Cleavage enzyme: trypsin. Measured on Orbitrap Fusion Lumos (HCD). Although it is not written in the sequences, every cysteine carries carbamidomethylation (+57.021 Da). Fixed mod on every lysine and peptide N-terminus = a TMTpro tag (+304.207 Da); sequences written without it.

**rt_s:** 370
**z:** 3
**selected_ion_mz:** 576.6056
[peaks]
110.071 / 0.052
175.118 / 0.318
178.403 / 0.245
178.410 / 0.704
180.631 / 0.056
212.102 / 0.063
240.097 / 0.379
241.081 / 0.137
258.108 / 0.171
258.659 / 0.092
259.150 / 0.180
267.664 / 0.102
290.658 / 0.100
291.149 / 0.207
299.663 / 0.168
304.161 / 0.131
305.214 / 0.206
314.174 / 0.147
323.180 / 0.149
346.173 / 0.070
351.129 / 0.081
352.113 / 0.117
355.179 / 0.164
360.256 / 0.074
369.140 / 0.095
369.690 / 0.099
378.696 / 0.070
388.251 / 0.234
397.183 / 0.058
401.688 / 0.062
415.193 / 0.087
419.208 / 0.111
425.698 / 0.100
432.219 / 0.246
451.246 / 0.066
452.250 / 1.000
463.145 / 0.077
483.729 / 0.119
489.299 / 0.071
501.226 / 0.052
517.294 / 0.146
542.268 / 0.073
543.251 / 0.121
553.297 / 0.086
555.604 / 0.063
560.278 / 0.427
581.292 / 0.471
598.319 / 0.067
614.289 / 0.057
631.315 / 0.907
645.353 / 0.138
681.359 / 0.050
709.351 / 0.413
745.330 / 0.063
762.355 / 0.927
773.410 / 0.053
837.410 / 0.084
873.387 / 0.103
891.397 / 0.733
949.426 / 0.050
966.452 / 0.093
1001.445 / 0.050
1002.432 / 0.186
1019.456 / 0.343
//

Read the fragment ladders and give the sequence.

For precursor m/z 576.6056 and charge 3+: neutral mass 1726.795 Da.

y ladder as read from the C-terminus, with water plus a proton (19.018) as the base:
y1 175.118: +156.100 = R
y2 304.161: +129.043 = E
y3 432.219: +128.058 = Q
y4 560.278: +128.059 = Q
y5 631.315: +71.037 = A
y6 762.355: +131.040 = M
y7 891.397: +129.042 = E
y8 1019.456: +128.059 = Q
Last y ion to whole peptide (MH+): 708.35 = a gap, left open

b fragments, read from the N-terminus, starting with one proton (1.007):
b1 452.250: +451.243 = M(+15.99) with the terminal +304.21
b2 581.292: +129.042 = E
b3 709.351: +128.059 = Q
b4 837.410: +128.059 = Q
b5 966.452: +129.042 = E

M[+15.9949]EQQEMAQQER matches; calculated mass 1726.794 Da.

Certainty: very strong, 99%
Annotated peaks: 175.118 [y1] | 304.161 [y2] | 432.219 [y3] | 560.278 [y4] | 631.315 [y5] | 762.355 [y6] | 891.397 [y7] | 1019.456 [y8] | 452.250 [b1] | 581.292 [b2] | 709.351 [b3] | 837.410 [b4] | 966.452 [b5] | 415.193 [y3-NH3] | 542.268 [y4-H2O] | 543.251 [y4-NH3] | 614.289 [y5-NH3] | 745.330 [y6-NH3] | 873.387 [y7-H2O] | 1001.445 [y8-H2O] | 1002.432 [y8-NH3] | 501.226 [y8-H2O++] | 517.294 [b2-CH4SO] | 645.353 [b3-CH4SO] | 773.410 [b4-CH4SO] | 949.426 [b5-NH3] | 553.297 [a2] | 681.359 [a3] | 240.097 [int EQ-H2O] | 258.108 [int EQ] | 305.214 [intact tag]